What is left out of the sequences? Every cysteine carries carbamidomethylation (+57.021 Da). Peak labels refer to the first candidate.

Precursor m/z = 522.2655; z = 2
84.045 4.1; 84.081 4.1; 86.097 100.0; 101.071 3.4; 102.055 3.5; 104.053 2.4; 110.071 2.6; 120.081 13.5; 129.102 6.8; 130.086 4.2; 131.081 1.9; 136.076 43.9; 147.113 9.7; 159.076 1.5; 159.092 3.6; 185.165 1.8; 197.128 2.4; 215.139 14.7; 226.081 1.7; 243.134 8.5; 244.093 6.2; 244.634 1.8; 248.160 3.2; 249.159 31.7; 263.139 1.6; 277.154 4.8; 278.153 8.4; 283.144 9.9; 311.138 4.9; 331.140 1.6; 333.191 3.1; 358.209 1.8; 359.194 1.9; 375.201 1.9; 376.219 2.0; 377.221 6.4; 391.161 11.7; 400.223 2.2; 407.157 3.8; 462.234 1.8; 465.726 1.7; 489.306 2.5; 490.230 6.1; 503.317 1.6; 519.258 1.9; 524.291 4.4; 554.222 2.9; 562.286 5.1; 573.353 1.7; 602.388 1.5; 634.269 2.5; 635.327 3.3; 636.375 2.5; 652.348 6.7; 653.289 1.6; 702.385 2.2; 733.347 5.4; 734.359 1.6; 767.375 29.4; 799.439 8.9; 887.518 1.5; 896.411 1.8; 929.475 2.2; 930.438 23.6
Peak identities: 84.045 immonium Q-NH3, 84.081 immonium K-NH3, 86.097 immonium L/I, 101.071 immonium Q, 104.053 immonium M, 120.081 immonium F, 129.102 y1-H2O, 130.086 y1-NH3, 136.076 immonium Y, 147.113 y1, 244.093 internal DQ, 249.159 a2, 277.154 b2, 278.153 y2, 375.201 internal QFV, 377.221 y3, 391.161 internal DQF, 407.157 internal YDQ, 465.726 y7(2+), 490.230 internal DQFV, 524.291 y4, 554.222 internal YDQF, 635.327 y5-NH3, 652.348 y5, 767.375 y6, 930.438 y7
Rank 1: IYDQFVMK (confident)
Chemical formula: C49H74N10O13S | Monoisotopic mass: 1042.5158 Da | Precursor error: +0.7 ppm | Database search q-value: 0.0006 | Species: Nezara viridula | Neutral mass: 1042.516 Da | Residues the ladder does not order: none
Probable co-eluting peptide: LEYFIQTK/2 at m/z 521.29, with 243.134 b2, 248.160 y2, 376.219 y3, 489.306 y4, 636.375 y5, 799.439 y6

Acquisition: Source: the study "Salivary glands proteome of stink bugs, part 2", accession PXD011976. The sample originates from Nezara viridula. Recorded for this sample: material: salivary glands; sex and stage: mature female; extract: soluble protein extract, trypsin digest. Proteins were cut into peptides with trypsin. The measurements were made on Q Exactive Plus.